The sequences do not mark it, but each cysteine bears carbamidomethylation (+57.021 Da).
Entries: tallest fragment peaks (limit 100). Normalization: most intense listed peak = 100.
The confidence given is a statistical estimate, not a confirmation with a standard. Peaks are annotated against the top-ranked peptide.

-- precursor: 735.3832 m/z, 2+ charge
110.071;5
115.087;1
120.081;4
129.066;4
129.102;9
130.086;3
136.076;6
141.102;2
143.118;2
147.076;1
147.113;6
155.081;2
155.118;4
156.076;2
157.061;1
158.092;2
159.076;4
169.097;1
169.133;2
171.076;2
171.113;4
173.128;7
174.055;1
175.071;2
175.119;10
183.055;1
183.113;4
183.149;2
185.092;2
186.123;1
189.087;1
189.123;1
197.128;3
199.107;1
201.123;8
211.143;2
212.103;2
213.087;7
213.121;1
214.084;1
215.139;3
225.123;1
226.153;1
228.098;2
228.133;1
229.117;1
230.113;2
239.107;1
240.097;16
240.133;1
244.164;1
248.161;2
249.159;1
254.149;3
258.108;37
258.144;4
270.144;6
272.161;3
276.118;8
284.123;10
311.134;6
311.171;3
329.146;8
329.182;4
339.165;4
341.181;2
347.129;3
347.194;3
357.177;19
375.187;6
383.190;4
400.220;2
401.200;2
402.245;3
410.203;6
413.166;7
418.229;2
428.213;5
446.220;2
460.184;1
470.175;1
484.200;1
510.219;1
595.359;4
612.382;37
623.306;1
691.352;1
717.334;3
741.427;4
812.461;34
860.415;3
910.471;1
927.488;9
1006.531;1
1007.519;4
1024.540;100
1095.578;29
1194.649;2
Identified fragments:
175.119 → y1 +R
402.245 → y3 +LN
612.382 → y5 +PI
741.427 → y6 +E
812.461 → y7 +A
927.488 → y8 +D
1024.540 → y9 +P
1095.578 → y10 +A
1194.649 → y11 +V
175.071 → b2 +SS
276.118 → b3 +T
375.187 → b4 +V
446.220 → b5 +A
158.092 → y1-NH3
595.359 → y5-NH3
1006.531 → y9-H2O
1007.519 → y9-NH3
157.061 → b2-H2O
258.108 → b3-H2O
357.177 → b4-H2O
428.213 → b5-H2O
147.076 → a2
347.194 → a4
418.229 → a5
141.102 → int(AP-CO)
143.118 → int(VA-CO)
169.097 → int(AP)
171.076 → int(ST-H2O)
171.113 → int(VA)
173.128 → int(TV-CO)
183.113 → int(TV-H2O)
183.149 → int(PI-CO)
185.092 → int(PD-CO)
189.087 → int(ST)
201.123 → int(TV)
211.143 → int(PI)
213.087 → int(PD)
228.133 → int(LN)
254.149 → int(TVA-H2O)
272.161 → int(TVA)
284.123 → int(APD)
383.190 → int(VAPD)
413.166 → int(PDAE)
510.219 → int(PDAEP)
623.306 → int(PDAEPI)
Potential peptides:
#1 SSTVAPDAEPILNR (0.99)
Precursor error: -0.2 ppm
Share of listed intensity explained: 72%
Backbone bonds with an ion: 10 of 13
Precursor neutral mass: 1468.752 Da
Stretches of unproven order: P10-I11, L12-N13

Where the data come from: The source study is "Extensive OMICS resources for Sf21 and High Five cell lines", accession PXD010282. Organisms in this study: Spodoptera frugiperda and Trichoplusia ni. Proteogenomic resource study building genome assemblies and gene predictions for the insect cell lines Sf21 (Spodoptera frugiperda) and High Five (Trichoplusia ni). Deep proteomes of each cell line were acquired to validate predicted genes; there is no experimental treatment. The sample: strain: Sf21; material: cells; extract: tryptic peptides, high pH reversed-phase prefractionated; method: MaxQuant Andromeda peak list, HCD FTMS. Cleaved with trypsin. Fragments with a clear isotope pattern were recalculated as singly charged ions.